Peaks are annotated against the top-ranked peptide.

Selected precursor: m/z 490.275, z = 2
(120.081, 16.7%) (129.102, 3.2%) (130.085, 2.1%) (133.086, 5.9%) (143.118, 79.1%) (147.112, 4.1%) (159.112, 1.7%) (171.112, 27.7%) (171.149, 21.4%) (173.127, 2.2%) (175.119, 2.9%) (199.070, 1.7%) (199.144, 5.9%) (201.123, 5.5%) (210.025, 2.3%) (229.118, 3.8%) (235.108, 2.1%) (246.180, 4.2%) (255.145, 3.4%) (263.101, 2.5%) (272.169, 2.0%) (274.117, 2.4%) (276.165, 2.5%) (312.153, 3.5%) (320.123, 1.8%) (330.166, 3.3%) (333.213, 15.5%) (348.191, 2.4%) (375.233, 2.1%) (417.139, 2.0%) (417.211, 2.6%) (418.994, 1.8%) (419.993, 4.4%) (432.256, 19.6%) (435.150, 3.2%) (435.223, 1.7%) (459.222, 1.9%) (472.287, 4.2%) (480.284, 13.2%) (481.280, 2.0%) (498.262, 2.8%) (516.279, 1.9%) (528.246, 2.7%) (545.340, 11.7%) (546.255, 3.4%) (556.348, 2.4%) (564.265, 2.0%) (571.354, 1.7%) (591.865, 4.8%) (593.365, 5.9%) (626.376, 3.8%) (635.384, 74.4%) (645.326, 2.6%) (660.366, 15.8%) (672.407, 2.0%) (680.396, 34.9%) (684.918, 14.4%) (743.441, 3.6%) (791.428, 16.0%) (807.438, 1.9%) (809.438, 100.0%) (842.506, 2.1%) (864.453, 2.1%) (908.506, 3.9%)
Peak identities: immonium F 120.081 | y1-H2O 129.102 | y1-NH3 130.085 | a2 143.118 | y1 147.112 | b2 171.112 | internal SL-CO 173.127 | internal SL 201.123 | internal VE 229.118 | internal FS 235.108 | y2 246.180 | internal ESL-H2O 312.153 | internal ESL 330.166 | y3 333.213 | internal SLF 348.191 | internal SLFS 435.223 | y4 480.284 | y5 593.365 | y6 680.396 | y7-H2O 791.428 | y7 809.438 | y8 908.506
Sequence: AVESLFSVK
Confidence: 0.99
Other contenders: none in contention
Molecular formula: C45H74N10O14
Calculated monoisotopic mass: 978.5386 Da
Precursor neutral mass: 978.535 Da
Order taken from the database: none

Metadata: Digestion of the proteins employed trypsin. MS/MS on LTQ Orbitrap Elite, fragmentation by HCD.